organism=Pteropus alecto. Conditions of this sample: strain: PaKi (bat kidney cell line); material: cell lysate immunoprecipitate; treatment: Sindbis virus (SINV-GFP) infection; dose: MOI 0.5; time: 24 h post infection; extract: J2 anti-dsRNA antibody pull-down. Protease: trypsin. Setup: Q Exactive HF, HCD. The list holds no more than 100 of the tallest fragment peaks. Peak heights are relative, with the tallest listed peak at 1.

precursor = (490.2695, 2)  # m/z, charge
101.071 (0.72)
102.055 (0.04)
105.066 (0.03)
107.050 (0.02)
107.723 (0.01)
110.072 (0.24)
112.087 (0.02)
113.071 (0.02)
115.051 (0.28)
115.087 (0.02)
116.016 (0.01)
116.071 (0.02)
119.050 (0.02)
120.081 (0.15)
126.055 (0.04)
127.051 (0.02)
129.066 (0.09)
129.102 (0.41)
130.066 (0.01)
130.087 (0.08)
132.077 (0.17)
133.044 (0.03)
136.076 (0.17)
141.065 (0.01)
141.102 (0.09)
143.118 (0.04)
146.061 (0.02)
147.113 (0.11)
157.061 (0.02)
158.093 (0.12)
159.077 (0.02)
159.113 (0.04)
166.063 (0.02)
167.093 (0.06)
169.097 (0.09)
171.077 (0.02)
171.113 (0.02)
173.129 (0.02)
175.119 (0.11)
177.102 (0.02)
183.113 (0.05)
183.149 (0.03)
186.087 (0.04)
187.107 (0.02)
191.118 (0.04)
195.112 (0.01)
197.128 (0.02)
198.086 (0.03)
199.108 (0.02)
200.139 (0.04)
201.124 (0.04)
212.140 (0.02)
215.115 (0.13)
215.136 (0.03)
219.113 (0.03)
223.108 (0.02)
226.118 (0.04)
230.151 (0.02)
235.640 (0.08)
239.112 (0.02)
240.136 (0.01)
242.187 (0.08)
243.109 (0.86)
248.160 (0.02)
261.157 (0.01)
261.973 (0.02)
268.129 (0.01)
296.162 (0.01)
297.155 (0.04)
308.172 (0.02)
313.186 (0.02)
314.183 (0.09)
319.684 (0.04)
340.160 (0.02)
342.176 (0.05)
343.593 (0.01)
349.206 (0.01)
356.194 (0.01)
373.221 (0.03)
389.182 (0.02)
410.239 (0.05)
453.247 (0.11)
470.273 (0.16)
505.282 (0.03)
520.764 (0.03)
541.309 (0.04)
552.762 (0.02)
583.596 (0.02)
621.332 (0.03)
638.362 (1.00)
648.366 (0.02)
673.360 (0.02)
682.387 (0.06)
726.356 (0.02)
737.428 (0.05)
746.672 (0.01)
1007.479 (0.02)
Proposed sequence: GGQVPAPPTR - near certain
PTMs: none
Monoisotopic mass: 978.5247 Da
Bonds covered: 7 of 9
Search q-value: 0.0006
Protein's organism: Pteropus alecto
Order taken from the database: P8-T9
Identified fragments: 175.119 y1 | 373.221 y3 | 470.273 y4 | 541.309 y5 | 638.362 y6 | 319.684 y6^2 | 737.428 y7 | 115.051 b2 | 243.109 b3 | 342.176 b4 | 158.093 y1-NH3 | 356.194 y3-NH3 | 453.247 y4-NH3 | 621.332 y6-NH3 | 215.115 a3 | 314.183 a4 | 141.102 int. PA-CO | 169.097 int. PA | 171.113 int. PT-CO | 186.087 int. GQ | 195.112 int. PP | 197.128 int. VP | 199.108 int. PT | 296.162 int. PPT | 101.071 Imm-Q | 112.087 Imm-R-NH3